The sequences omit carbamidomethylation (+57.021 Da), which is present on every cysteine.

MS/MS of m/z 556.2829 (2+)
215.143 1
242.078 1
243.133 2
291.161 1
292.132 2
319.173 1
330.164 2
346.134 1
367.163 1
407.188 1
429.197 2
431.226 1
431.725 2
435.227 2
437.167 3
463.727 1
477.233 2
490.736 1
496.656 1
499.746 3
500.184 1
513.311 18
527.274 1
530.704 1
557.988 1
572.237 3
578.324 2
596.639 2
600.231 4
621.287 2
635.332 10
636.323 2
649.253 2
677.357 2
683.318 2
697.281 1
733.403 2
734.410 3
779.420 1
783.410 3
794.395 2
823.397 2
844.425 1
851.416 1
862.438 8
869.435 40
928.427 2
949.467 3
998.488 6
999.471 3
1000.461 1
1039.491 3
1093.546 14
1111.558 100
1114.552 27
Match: IESFGSK(lac)SGK
How sure: fair
Runners-up: IESFGSKSGK(lac), speculative
Source protein: Peptidyl-prolyl cis-trans isomerase F, mitochondrial (Ppif, Q99KR7); Position in protein: 183-192
Ion assignments for the first candidate: 215.14 a2, 243.13 b2, 291.16 y3, 330.16 b3, 435.23 y8²⁺, 477.23 b4, 490.74 y9-H2O²⁺, 499.75 y9²⁺, 578.32 y5, 621.29 b6, 635.33 y6, 851.42 y8-H2O, 869.44 y8, 998.49 y9, 1111.56 precursor

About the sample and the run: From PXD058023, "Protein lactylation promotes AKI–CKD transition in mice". The sample derives from Mus musculus. Sample conditions: material: kidney. Protease for the digest: trypsin. Tandem mass spectra were obtained on timsTOF Pro. The peak lists were processed by MaxQuant, which moves fragments of known charge to their 1+ m/z.